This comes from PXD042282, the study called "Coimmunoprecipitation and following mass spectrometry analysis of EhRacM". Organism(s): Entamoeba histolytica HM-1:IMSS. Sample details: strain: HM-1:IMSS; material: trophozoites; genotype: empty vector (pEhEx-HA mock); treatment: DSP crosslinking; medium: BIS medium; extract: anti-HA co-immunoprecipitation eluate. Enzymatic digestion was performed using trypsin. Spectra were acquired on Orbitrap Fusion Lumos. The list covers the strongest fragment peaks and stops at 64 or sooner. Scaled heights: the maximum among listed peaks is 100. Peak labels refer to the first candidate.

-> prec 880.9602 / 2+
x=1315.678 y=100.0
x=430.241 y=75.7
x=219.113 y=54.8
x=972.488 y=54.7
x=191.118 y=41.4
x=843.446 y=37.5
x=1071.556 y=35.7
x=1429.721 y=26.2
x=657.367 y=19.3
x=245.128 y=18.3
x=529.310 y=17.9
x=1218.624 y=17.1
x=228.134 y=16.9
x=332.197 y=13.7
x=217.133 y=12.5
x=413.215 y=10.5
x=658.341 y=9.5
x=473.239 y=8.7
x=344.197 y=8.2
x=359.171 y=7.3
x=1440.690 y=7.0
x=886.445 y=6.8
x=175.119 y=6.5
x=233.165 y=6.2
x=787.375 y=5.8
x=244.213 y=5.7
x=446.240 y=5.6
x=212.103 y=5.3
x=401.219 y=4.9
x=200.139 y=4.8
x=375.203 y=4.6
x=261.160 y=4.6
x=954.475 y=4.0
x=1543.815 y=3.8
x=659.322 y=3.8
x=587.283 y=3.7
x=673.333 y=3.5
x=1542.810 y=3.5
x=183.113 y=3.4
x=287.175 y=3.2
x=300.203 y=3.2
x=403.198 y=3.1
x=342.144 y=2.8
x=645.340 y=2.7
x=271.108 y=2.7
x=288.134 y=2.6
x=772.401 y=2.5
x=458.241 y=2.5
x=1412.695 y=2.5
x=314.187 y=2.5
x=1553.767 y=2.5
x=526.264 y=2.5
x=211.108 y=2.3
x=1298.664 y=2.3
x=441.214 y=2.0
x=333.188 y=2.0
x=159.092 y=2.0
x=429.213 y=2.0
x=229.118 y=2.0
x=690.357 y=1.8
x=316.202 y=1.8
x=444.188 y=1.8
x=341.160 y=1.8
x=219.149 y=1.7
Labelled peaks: 159.092 imm. W; 175.119 y1; 191.118 a2; 200.139 int(IN-CO); 211.108 int(VE-H2O); 212.103 int(NP); 217.133 int(PF-CO); 219.113 b2; 228.134 int(IN); 229.118 int(VE); 233.165 int(FI-CO); 245.128 int(PF); 261.160 int(FI); 314.187 b3-H2O; 332.197 b3; 333.188 y3; 344.197 int(PFV); 359.171 int(NPF); 375.203 int(FIN); 413.215 y4-NH3; 429.213 b4-NH3; 430.241 y4; 444.188 int(EWQ); 446.240 b4; 458.241 int(NPFV); 473.239 int(PFVE); 526.264 b5-NH3; 529.310 y5; 657.367 y6; 658.341 y11++; 659.322 int(PFVEW); 673.333 b6-NH3; 690.357 b6; 772.401 b7-NH3; 787.375 int(PFVEWQ); 843.446 y7; 954.475 y8-H2O; 972.488 y8; 1071.556 y9; 1218.624 y10; 1315.678 y11; 1412.695 y12-NH3; 1429.721 y12; 1542.810 y13; 1543.815 y13 isotope
Proposed peptide: AFINPFVEWQVPGTR (0.99)
Formula: C84H121N21O21
Mass error: +0.7 ppm
Explained intensity: 91%
Source protein: SEC-24 protein, putative (EHI_148630, A0A8U0WPP6)
Residues: 73-87
Neutral mass: 1759.906 Da
Order taken from the database: A1-F2, G13-T14